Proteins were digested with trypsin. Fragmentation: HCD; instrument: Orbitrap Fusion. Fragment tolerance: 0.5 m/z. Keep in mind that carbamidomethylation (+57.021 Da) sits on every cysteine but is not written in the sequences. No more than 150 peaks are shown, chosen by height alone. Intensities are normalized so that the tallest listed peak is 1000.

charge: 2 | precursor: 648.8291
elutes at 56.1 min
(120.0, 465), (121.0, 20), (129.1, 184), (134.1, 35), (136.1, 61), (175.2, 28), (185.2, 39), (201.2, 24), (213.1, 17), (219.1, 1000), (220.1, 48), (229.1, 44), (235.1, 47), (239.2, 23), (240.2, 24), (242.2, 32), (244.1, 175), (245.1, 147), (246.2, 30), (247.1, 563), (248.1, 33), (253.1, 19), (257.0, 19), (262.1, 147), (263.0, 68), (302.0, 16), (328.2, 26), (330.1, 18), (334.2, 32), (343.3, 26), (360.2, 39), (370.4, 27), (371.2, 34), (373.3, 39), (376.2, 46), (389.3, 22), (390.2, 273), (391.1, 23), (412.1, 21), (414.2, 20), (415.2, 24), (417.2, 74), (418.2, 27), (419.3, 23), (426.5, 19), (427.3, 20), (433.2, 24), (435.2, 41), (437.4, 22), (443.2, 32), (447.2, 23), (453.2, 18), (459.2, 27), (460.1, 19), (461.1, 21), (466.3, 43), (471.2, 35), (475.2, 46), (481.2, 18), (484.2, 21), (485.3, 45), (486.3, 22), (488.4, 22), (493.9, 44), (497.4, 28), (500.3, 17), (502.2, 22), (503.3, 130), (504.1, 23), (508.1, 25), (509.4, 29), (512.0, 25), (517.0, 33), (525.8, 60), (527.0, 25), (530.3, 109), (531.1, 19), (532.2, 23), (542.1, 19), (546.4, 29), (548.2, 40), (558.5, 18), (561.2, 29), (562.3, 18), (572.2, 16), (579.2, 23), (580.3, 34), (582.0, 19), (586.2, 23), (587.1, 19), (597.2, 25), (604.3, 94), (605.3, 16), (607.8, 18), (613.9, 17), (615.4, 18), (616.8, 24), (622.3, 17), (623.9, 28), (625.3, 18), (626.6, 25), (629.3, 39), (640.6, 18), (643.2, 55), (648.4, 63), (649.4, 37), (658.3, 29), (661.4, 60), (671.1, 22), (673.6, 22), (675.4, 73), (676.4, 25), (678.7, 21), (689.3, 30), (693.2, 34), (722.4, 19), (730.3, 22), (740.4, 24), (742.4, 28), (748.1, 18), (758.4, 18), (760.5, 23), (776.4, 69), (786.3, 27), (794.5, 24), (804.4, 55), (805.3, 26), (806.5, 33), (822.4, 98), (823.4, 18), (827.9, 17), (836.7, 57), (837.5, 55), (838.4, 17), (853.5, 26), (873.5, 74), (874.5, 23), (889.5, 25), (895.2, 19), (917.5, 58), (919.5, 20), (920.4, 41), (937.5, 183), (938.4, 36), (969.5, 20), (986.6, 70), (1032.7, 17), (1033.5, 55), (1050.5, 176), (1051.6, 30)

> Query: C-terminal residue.
It is aspartate (D).

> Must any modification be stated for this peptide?
Yes, the peptide carries oxidation on M5.

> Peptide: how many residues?
The peptide has 11 residues.

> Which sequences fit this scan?
FVIDM[+15.9949]ATLKQD
Est. probability: 99%
Alternative assignments: nothing close

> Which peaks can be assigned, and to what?
a2 219.1, b2 247.1, y3 390.2, y8 937.5, y9 1050.5, y2-H2O 244.1, y2 262.1, y4 503.3, y7 822.4, y5 604.3, b7-H2O 776.4, y7-H2O 804.4, y9-NH3 1033.5, b4 475.2, y4-H2O 485.3, y8-NH3 920.4, b3 360.2, y8 isotope 938.4, y1 134.1, y9 isotope 1051.6, b8-H2O 889.5, y4 isotope 504.1, y3 isotope 391.1, a4 447.2, y8-H2O 919.5, y7 isotope 823.4, y5 isotope 605.3

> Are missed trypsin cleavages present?
The peptide has 1, after K9.

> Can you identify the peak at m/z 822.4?
Identity of m/z 822.4: y7 - the last 7 residues (MATLKQD), charge 1+.

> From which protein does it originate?
NAD(P)-dependent alcohol dehydrogenase (HKX05_10735, A0A7Y7US42, Sphingomonas sanguinis), residues 344 to 354; it is shared, with other genes numbering 2.

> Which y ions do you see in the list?
y1, y2, y3, y4, y5, y7, y8 and y9.